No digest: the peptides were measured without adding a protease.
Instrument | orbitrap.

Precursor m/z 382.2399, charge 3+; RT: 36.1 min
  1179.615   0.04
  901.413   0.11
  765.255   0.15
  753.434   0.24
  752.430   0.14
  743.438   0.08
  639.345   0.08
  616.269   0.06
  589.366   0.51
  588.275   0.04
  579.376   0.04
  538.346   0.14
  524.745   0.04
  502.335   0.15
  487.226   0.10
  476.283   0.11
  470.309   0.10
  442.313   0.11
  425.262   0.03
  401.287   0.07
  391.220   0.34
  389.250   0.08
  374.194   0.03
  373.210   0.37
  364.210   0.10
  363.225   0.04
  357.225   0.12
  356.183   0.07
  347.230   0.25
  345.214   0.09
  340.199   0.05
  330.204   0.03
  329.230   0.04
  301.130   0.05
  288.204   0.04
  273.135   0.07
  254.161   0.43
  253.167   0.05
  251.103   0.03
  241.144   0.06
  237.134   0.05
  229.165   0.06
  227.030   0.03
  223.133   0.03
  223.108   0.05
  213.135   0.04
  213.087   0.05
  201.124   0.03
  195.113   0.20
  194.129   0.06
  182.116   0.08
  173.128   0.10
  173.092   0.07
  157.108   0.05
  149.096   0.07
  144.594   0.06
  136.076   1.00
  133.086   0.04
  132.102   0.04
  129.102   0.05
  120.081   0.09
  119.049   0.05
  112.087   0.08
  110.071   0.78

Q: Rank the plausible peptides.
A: RSLIHHIRL
Est. probability: 0.99

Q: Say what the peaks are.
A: imm H 110.07, y4 538.35, b3 357.23, a4 442.31, b4 470.31, imm R-NH3 112.09, y3 401.29, b3-NH3 340.20, a3 329.23, y2 288.20, y1 132.10, y8³⁺ 330.20
Probably co-isolated: RPHYSLRTL/3 at m/z 381.55, with b2 254.16, y3 389.25, b3 391.22, y4 502.34, y5 589.37, y6 752.43